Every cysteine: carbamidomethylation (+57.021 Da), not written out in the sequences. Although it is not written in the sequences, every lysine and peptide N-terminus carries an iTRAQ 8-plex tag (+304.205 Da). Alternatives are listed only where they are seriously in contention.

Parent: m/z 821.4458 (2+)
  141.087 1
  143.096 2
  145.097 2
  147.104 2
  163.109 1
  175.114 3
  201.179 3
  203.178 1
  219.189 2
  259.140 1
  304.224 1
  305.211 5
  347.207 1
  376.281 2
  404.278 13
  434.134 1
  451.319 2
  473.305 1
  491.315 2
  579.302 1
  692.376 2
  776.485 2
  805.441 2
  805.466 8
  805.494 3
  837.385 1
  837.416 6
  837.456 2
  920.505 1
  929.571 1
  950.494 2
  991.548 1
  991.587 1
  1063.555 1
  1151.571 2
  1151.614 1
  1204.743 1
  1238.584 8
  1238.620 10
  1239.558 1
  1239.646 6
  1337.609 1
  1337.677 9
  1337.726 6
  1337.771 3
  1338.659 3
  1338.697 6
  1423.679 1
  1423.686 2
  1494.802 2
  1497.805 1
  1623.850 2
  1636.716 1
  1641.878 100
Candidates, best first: {"VSCADILTMATR": "high"}
Modifications: only the fixed ones
Theoretical neutral mass: 1640.8533 Da
Error: +14.5 ppm
Observed mass: 1640.877 Da
Order taken from the database: T8-M9, A10-R12
Annotation: 259.140 y2-NH3, 347.207 y3, 376.281 a1, 404.278 b1, 434.134 int(SCAD), 473.305 b2-H2O, 491.315 b2, 579.302 y5, 692.376 y6, 805.466 y7, 837.416 b5, 920.505 y8, 950.494 b6, 991.548 y9, 1063.555 b7, 1151.571 y10, 1238.584 y11, 1641.878 precursor

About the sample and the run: In terms of species, the sample is from Arachis hypogaea. Conditions of this sample: run type: fraction series; material: shell; extract: high-pH reversed-phase peptide fraction; itraq channels: mixed treatment conditions. Digestion of the proteins employed trypsin. Data were collected on TripleTOF 5600.